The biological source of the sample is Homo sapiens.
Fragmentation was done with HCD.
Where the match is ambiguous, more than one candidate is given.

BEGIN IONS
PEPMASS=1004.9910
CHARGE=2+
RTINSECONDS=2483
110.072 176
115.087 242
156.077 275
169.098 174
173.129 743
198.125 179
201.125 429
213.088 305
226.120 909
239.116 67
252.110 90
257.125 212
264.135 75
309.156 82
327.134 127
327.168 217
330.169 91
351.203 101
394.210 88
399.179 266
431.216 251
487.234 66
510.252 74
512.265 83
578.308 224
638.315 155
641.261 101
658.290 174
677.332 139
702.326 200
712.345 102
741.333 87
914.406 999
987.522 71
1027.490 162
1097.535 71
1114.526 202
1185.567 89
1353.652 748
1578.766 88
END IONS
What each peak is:
ion	m/z
y1	156.077
y2	257.125
y4	487.234
y6	702.326
y8	914.406
y9	1027.490
y10	1114.526
y11	1185.567
y13	1353.652
y13++	677.332
y15	1578.766
b2	201.125
b3	330.169
b4	431.216
y2-H2O	239.116
b5-H2O	510.252
b6-H2O	638.315
a2	173.129
internal PA	169.098
internal PQ-CO	198.125
internal PD	213.088
internal PQ	226.120
internal TPQ-H2O	309.156
internal PDN	327.134
internal TPQ	327.168
internal PQPA	394.210
internal PDNTMV	658.290
Imm-H	110.072
Proposed peptide: SLETPQPAASLPDNTMVTH
How sure: very high
Next best: none
Modifications: none
Theoretical neutral mass: 2007.9572 Da
Explained intensity: 83%
Protein: Serine/threonine-protein phosphatase 6 regulatory subunit 2 (PPP6R2, O75170)
Taxon: Homo sapiens
Neutral mass: 2007.967 Da
Residues the ladder does not order: S1-L2, P5-Q6, P7-A8, P12-D13, N14-T15, M16-V17